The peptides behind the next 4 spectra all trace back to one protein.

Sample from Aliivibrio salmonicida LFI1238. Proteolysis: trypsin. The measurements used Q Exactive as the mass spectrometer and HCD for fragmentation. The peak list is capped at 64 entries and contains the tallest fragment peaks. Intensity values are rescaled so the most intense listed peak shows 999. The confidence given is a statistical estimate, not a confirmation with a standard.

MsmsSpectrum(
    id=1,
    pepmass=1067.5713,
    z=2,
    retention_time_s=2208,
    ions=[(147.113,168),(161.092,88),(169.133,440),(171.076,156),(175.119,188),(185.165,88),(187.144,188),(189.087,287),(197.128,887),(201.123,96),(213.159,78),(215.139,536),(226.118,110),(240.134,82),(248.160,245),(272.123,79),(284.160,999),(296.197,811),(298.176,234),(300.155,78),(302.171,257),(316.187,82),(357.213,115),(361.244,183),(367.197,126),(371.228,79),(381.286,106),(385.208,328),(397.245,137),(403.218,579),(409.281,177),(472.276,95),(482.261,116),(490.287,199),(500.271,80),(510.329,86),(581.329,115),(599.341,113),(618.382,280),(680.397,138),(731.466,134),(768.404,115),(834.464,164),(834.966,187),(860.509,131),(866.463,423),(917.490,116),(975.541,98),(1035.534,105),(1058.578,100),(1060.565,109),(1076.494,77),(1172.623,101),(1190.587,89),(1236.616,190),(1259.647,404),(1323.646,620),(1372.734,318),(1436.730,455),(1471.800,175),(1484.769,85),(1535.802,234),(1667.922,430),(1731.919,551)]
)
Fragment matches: 147.11 y1; 248.16 y2; 361.24 y3; 490.29 y4; 618.38 y5; 731.47 y6; 860.51 y7; 975.54 y8; 1236.62 y10; 1323.65 y11; 1436.73 y12; 1535.80 y13; 768.40 y13^2; 1731.92 y15; 866.46 y15^2; 189.09 b2; 302.17 b3; 403.22 b4; 500.27 b5; 599.34 b6; 472.28 y4-18; 1058.58 y9-64; 1172.62 y10-64; 1259.65 y11-64; 1372.73 y12-64; 1471.80 y13-64; 1667.92 y15-64; 834.46 y15-64^2; 171.08 b2-18; 284.16 b3-18; 385.21 b4-18; 482.26 b5-18; 581.33 b6-18; 680.40 b7-18; 161.09 a2; 169.13 int PV-28; 185.17 int VI-28; 187.14 int TL-28; 197.13 int PV; 201.12 int IS; 213.16 int VI; 215.14 int TL; 296.20 int PVV; 298.18 int TPV; 316.19 int TLT; 371.23 int EIK; 397.25 int TPVV; 409.28 int PVVI; 834.97 y15-64^2 isotope
Possible peptides:
#1 STLTPVVISNM[Oxidation]DEIKELTK (99%)

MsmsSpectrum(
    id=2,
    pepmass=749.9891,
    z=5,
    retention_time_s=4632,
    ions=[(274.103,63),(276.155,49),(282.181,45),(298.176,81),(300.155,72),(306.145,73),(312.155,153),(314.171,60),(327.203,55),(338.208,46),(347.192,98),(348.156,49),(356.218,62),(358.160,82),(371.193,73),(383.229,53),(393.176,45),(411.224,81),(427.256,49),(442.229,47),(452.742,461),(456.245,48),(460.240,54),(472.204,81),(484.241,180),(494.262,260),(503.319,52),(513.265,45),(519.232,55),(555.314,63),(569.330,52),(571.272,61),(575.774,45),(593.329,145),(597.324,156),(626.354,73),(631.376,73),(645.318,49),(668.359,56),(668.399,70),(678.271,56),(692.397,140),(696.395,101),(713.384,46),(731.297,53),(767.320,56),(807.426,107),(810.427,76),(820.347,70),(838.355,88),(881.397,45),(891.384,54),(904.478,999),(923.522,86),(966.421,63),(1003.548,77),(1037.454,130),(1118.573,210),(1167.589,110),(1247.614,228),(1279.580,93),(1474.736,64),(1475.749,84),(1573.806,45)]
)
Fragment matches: 276.16 y2; 347.19 y3; 494.26 y4; 593.33 y5; 692.40 y6; 807.43 y7; 904.48 y8; 452.74 y8^2; 1003.55 y9; 1118.57 y10; 1247.61 y11; 1474.74 y13; 1573.81 y14; 306.15 b3; 393.18 b4; 767.32 b8; 838.36 b9; 966.42 b11; 1037.45 b12; 1279.58 b14; 678.27 b7-18; 820.35 b9-18; 891.38 b10-18; 274.10 int SGE; 282.18 int IAP; 298.18 int PLS; 300.16 int GEI; 312.16 int DVP; 314.17 int AIE; 327.20 int IVN; 338.21 int IEI-18; 348.16 int FAE; 356.22 int IEI; 358.16 int IED; 371.19 int GAIE; 411.22 int VPDV; 427.26 int AIEI; 456.25 int EIVN; 472.20 int NIED; 484.24 int PLSGE; 597.32 int PLSGEI; 1475.75 y13 isotope
Possible peptides:
#1 SAFSSESAAAGAIEIIAPLSGEIVNIEDVPDVVFAEK (99%)

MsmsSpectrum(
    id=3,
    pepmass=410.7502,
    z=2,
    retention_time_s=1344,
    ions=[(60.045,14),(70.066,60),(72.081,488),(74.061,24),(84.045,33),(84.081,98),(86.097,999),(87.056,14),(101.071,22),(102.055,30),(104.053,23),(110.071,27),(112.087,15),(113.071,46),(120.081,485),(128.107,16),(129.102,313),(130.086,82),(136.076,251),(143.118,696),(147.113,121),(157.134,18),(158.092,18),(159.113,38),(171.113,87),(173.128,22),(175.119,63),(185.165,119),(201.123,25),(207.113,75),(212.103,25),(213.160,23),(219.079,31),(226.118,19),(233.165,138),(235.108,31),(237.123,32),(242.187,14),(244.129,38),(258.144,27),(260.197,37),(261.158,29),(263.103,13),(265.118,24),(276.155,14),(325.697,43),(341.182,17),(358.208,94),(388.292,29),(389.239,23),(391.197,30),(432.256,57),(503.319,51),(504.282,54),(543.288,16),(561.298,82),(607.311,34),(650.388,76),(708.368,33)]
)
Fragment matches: 147.11 y1; 260.20 y2; 388.29 y3; 503.32 y4; 650.39 y5; 325.70 y5^2; 171.11 b2; 561.30 b5; 129.10 y1-18; 130.09 y1-17; 242.19 y2-18; 543.29 b5-18; 143.12 a2; 233.17 int LF-28; 235.11 int FD-28; 244.13 int DK; 261.16 int LF; 263.10 int FD; 391.20 int FDK; 504.28 int LFDK; 84.08 K-17 immonium; 86.10 L/I immonium; 120.08 F immonium
Possible peptides:
#1 GLFDKIK (99%)

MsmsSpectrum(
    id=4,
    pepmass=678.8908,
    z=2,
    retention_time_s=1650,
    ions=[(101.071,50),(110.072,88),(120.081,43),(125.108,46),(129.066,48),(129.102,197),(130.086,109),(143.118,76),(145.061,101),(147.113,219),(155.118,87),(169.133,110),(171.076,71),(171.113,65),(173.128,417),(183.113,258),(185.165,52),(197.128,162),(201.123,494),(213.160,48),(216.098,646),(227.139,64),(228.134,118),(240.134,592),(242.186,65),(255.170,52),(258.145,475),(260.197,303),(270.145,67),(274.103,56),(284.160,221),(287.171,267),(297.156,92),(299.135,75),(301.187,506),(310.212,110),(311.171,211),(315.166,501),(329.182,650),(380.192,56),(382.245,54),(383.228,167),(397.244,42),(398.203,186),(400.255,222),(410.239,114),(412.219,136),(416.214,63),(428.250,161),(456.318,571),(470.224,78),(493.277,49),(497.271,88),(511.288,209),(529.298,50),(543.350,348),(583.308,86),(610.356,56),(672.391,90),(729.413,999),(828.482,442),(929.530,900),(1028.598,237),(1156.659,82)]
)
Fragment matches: 147.11 y1; 260.20 y2; 456.32 y4; 543.35 y5; 672.39 y6; 729.41 y7; 828.48 y8; 929.53 y9; 1028.60 y10; 1156.66 y12; 201.12 b2; 258.15 b3; 329.18 b4; 428.25 b5; 529.30 b6; 129.10 y1-18; 130.09 y1-17; 242.19 y2-18; 183.11 b2-18; 240.13 b3-18; 311.17 b4-18; 410.24 b5-18; 511.29 b6-18; 610.36 b7-18; 173.13 a2; 301.19 a4; 400.26 a5; 101.07 int GA-28; 129.07 int GA; 143.12 int AV-28; 145.06 int SG; 169.13 int PV-28; 171.11 int AV; 185.17 int VL-28; 197.13 int PV; 213.16 int VL; 216.10 int SGA; 228.13 int GAV; 274.10 int GES; 284.16 int SPV; 310.21 int PVL; 315.17 int SGAV; 397.24 int SPVL
Possible peptides:
#1 LSGAVTVGESPVLK (99%)

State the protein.
PTS system glucose-specific EIIA component (crr, B6EJR2).

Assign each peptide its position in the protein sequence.
GLFDKIK (2-8), SAFSSESAAAGAIEIIAPLSGEIVNIEDVPDVVFAEK (9-45), STLTPVVISNMDEIKELTK (134-152), LSGAVTVGESPVLK (153-166).

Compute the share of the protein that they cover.
Coverage = 77/169 residues = 46%.